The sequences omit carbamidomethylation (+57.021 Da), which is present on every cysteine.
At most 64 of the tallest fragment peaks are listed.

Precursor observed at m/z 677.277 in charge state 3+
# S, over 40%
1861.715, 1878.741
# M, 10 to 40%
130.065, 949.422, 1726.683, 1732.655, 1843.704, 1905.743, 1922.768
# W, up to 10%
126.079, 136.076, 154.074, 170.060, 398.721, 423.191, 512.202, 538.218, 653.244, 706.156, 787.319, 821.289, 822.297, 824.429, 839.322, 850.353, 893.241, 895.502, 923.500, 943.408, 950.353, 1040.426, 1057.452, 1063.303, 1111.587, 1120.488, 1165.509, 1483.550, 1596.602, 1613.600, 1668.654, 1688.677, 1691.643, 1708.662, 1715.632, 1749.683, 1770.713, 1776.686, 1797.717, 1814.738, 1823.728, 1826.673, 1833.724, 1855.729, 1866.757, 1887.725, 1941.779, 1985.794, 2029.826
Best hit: YPIEHGIITNWDDM(ox)EK + an iron(III) ion in place of three protons (+52.911 Da) (site open)
Conf.: toss-up
Peak identities:
precursor 2029.826
y5 706.156
a8 895.502
imm(Y) 136.076
y15 1866.757
y4 538.218
b8 923.500
y3 423.191

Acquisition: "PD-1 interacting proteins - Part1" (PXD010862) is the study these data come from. Sampled organism(s): Mus musculus. Conditions of this sample: material: CD4+ effector T cells; extract: Strep-Tactin affinity purification of PD-1 complexes. Peptides were generated by digestion with trypsin. MS/MS acquired on Orbitrap Fusion Lumos. Processing: isotope clusters collapsed and converted to charge 1; other peaks left as measured.